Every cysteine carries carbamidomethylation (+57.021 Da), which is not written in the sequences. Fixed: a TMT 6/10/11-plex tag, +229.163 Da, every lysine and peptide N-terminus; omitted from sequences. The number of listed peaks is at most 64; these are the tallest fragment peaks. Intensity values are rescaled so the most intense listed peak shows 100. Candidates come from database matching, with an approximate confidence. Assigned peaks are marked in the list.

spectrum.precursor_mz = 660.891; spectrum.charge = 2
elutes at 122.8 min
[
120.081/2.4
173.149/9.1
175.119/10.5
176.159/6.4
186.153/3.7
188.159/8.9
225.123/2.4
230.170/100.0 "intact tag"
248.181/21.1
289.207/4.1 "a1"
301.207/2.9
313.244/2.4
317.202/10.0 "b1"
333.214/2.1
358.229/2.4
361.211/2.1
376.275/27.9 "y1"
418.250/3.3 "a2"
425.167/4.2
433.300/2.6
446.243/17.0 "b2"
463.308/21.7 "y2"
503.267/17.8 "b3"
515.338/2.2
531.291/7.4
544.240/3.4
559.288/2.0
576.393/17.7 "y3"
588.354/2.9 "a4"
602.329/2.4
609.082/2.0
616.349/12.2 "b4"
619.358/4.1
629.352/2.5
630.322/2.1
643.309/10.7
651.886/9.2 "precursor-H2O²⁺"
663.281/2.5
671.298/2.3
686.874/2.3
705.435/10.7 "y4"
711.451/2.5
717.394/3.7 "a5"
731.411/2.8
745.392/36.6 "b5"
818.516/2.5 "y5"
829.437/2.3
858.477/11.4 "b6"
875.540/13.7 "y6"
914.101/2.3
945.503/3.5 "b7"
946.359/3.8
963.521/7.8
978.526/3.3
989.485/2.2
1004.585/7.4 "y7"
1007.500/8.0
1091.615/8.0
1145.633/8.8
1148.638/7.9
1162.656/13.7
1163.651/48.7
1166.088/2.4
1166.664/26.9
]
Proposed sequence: SEGLEISK
ID confidence: almost certain, 99%
PTMs: only the fixed ones | Backbone bonds with an ion: 7 of 7 | From protein: Alpha-1,3-mannosyl-glycoprotein 4-beta-N-acetylglucosaminyltransferase A (MGAT4A, Q9UM21) | Observed mass: 1319.767 Da

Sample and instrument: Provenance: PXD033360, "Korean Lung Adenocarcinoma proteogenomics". The sample material stems from Homo sapiens. The sample: material: lung tissue; clinical group: never-smoker lung adenocarcinoma without EGFR or ALK alteration; extract: tryptic peptides, high-pH reversed-phase fraction, global proteome; fraction: 10. Digestion was done with trypsin. How were the spectra acquired? On Q Exactive, using HCD.